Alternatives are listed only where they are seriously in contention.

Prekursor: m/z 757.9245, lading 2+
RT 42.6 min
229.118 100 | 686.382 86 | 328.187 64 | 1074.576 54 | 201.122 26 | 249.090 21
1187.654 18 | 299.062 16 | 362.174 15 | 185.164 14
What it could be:
- VEVISSTLPNTGIGK (fairly confident, 90%)
Modified residues: none; Elemental formula: C66H115N17O23; Precursor error: -0.5 ppm; Share of listed intensity explained: 84%; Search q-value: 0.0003; From protein: SED5-binding protein 2 (SFB2, P53953); Protein positions: 398-412; Order not shown by the fragments: V1-E2, S5-L8, P9-K15
Peaks accounted for: a2 (201.12), b2 (229.12), b3 (328.19), y7 (686.38), y11 (1074.58), y12 (1187.65)

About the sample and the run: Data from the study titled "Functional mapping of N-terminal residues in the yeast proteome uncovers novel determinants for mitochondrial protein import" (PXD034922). The sample was prepared from Saccharomyces cerevisiae. Conditions of this sample: strain: BY4741; material: cells; genotype: MAK3-protein A tagged; treatment: bait Mak3p (NatC); extract: IgG affinity purification of translating ribosomes (sel-TRAP). The protein sample was treated with trypsin for digestion. Spectra from Q Exactive, fragmentation method HCD.